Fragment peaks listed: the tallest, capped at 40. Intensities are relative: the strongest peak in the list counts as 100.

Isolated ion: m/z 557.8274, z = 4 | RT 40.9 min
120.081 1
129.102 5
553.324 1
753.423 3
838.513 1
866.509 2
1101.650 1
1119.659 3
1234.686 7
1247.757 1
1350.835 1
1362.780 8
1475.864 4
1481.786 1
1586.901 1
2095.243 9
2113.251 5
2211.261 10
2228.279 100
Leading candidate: PRKIEEIKDFLLTARRKD - 90%
Mods: none
Elemental formula: C99H170N30O28
Theoretical neutral mass: 2227.2801 Da
Intensity explained: 86%
Neutral mass: 2227.280 Da
Peaks accounted for:
  1119.659 y9
  1234.686 y10
  1362.780 y11
  1475.864 y12
  753.423 b6
  866.509 b7
  2095.243 b17
  1101.650 y9-H2O
  1586.901 y13-H2O
  838.513 a7
  553.324 p-H2O(4+)
  2228.279 p
  120.081 immonium F

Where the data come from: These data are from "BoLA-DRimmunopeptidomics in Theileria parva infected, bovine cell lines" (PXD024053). In terms of species, the sample is from Bos taurus. Immunopeptidomics of Theileria parva-infected bovine lymphocyte cell lines with defined BoLA genotypes, to identify parasite peptides presented by BoLA-I and BoLA-DR as candidate T-cell antigens. These runs hold BoLA-DR (ILA-21) eluted peptides from individual cell lines, split into pooled odd and even HPLC fractions. Was there a digestion step? No, the peptides were measured without protease treatment.